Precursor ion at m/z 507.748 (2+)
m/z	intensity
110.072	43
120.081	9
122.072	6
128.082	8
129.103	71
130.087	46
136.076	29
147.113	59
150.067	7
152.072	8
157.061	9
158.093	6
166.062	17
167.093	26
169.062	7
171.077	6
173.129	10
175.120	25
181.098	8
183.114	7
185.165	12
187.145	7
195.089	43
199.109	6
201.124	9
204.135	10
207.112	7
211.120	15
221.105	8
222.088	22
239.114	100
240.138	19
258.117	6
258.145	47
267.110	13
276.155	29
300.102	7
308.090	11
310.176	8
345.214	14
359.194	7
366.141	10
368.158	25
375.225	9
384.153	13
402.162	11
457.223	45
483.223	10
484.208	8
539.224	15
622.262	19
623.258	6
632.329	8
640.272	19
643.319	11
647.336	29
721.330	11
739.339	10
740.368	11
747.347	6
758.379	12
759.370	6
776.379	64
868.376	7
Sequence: THEGNTVEK [high, 99%]
Mods: none
Elemental formula: C41H67N13O17
Calculated monoisotopic mass: 1013.4778 Da
Cleavages seen: 7 of 8
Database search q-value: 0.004
Cleavage: one end was not made by the enzyme
Order not shown by the fragments: G4-N5
Assignments: 110.072 -> immonium H, 129.103 -> y1-H2O, 130.087 -> y1-NH3, 147.113 -> y1, 173.129 -> TV-CO internal, 183.114 -> TV-H2O internal, 201.124 -> TV internal, 211.120 -> a2, 221.105 -> b2-H2O, 239.114 -> b2, 258.145 -> y2-H2O, 267.110 -> HE internal, 276.155 -> y2, 368.158 -> b3, 375.225 -> y3, 402.162 -> EGNT internal, 457.223 -> y8++, 539.224 -> b5, 622.262 -> b6-H2O, 640.272 -> b6, 647.336 -> y6, 721.330 -> b7-H2O, 739.339 -> b7, 776.379 -> y7, 868.376 -> b8

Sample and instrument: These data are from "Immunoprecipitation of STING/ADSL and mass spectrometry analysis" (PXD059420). Source species: Homo sapiens. The study looks for proteins that interact with STING under hypoxia in a breast cancer cell line, using anti-Flag immunoprecipitation of Flag-STING followed by gel separation and LC-MS/MS. It also maps phosphorylation of purified ADSL by IKKβ in an in vitro kinase assay. Recorded for this sample: strain: BT-549; material: cells; genotype: Flag-STING expression; treatment: anti-Flag immunoprecipitation. Digestion: trypsin. For these measurements the instrument was LTQ Orbitrap Elite and fragmentation was done by HCD.